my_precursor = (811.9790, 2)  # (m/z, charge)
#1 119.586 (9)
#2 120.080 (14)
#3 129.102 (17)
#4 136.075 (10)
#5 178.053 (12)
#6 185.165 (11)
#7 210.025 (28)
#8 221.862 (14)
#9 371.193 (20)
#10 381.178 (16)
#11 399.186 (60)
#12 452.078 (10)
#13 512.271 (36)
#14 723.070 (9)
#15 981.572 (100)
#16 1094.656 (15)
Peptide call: QSTVLLPLSLPEVAR
Confidence: 0.60
Precursor neutral mass: 1621.943 Da
Peak labels: 981.572 (y9+); 1094.656 (y10+ +L); 399.186 (b4-NH3+); 512.271 (b5-NH3+)

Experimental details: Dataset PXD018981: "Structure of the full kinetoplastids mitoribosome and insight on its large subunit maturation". The study's record names Leishmania tarentolae and Trypanosoma cruzi cruzi. Protein digestion was performed with trypsin. The mass spectrometer used was Q Exactive, with HCD as the fragmentation method.